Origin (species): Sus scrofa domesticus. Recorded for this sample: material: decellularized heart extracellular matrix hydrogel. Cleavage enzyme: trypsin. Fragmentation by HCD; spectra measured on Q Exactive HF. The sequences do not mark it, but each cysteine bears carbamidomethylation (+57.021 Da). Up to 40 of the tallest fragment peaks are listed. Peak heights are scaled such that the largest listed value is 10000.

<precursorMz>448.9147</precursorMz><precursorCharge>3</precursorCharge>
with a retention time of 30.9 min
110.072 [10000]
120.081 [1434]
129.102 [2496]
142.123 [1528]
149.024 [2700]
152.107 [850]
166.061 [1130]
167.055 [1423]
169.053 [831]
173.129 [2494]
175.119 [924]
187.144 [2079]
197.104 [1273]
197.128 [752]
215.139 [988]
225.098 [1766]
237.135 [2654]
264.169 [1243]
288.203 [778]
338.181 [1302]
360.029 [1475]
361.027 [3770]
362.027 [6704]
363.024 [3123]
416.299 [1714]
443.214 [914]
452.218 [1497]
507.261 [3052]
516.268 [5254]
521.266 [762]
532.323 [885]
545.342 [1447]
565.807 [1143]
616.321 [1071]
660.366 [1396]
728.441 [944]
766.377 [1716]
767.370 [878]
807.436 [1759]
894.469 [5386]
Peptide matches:
1. LTVHSFDELRK | 0.99
Mods: none
Chemical formula: C60H97N17O18
Theoretical neutral mass: 1343.7197 Da
Backbone bonds with an ion: 8 of 10
Order not shown by the fragments: L9-K11
Assignments:
* 110.072 = imm H
* 894.469 = y7+
* 516.268 = y8++
* 507.261 = y8-H2O++
* 237.135 = int VH
* 129.102 = y1-H2O+
* 187.144 = a2+
* 225.098 = int HS
* 807.436 = y6+
* 416.299 = y3+
* 545.342 = y4+
* 120.081 = imm F
* 660.366 = y5+
* 338.181 = int TVH
* 197.104 = int HS-CO
* 264.169 = y4-H2O++
* 565.807 = y9++
* 616.321 = y10++
* 215.139 = b2+
* 197.128 = b2-H2O+